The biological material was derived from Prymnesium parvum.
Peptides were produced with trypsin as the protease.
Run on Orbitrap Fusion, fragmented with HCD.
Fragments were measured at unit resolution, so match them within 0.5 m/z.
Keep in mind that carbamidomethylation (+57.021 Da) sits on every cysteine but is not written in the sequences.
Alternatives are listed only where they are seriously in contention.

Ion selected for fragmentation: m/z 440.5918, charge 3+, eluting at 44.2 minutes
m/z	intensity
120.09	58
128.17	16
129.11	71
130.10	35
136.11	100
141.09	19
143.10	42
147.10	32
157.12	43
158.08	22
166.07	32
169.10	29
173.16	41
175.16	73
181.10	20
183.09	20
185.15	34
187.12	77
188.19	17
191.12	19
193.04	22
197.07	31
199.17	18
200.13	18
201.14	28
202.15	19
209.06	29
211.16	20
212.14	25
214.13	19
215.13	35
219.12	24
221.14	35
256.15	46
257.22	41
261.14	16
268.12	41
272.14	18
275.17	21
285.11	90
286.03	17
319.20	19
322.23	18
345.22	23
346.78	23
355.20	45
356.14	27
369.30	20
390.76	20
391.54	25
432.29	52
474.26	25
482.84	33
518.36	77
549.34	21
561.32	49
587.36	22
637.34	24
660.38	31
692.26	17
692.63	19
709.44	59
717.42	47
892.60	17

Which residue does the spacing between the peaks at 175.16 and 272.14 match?
Subtraction gives 96.98, which matches the residue mass of proline (P) (97.05).

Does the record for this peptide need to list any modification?
No, there is none to report.

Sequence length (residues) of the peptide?
Length: 12 residues.

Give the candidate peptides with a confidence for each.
{"FHAAIAPALRPR": "firm, 99%"}

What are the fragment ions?
- imm. F, 120.09
- b2^2, 143.10
- y1-H2O, 157.12
- y1, 175.16
- b4^2, 214.13
- y7^3, 261.14
- y2, 272.14
- b2, 285.11
- y9^2, 482.84
- y10^2, 518.36
- y6, 709.44
- b9, 892.60

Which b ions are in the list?
b2, b4 and b9.

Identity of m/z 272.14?
At m/z 272.14 the ion is y2, which denotes the last 2 residues (PR), charge 1+.

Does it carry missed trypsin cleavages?
None.

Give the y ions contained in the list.
y1, y2, y6, y7, y9 and y10.